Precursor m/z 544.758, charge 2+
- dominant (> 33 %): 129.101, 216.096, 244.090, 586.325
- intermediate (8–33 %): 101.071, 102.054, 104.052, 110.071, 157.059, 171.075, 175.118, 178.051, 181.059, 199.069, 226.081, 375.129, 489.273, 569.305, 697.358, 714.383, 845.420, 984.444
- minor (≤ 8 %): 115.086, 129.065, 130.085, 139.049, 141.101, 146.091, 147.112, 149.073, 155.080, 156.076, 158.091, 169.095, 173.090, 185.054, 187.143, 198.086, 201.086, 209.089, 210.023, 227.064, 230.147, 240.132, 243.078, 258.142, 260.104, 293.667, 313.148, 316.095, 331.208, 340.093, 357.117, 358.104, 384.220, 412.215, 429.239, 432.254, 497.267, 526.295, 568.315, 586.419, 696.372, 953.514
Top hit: NEMQPGTGVR (confident)
Modifications: none | Molecular formula: C43H73N15O16S | Monoisotopic mass: 1087.5080 Da | Precursor neutral mass: 1087.501 Da | Stretches of unproven order: N1-E2, G8-V9
What each peak is: y1 at 175.118, y3 at 331.208, y4 at 432.254, y5 at 489.273, y6 at 586.325, y6++ at 293.667, y7 at 714.383, y8 at 845.420, b2 at 244.090, b3 at 375.129, y1-NH3 at 158.091, y6-H2O at 568.315, y6-NH3 at 569.305, y7-H2O at 696.372, y7-NH3 at 697.358, b2-H2O at 226.081, b2-NH3 at 227.064, b3-H2O at 357.117, b3-NH3 at 358.104, a2 at 216.096, internal PG at 155.080, internal TGV-H2O at 240.132, internal TGV at 258.142, internal MQ at 260.104, internal PGTG at 313.148, internal PGTGV at 412.215, immonium Q at 101.071, immonium E at 102.054, immonium M at 104.052

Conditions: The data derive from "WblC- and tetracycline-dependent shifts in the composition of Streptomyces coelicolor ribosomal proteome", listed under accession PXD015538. The sample comes from Streptomyces coelicolor A3(2). Sample conditions: strain: A3(2); material: 70S ribosome fraction; genotype: wblC deletion mutant; treatment: tetracycline; dose: 0.25 µg/ml; time: 2 h. enzyme=trypsin. Tandem mass spectra were obtained on Q Exactive by means of HCD fragmentation.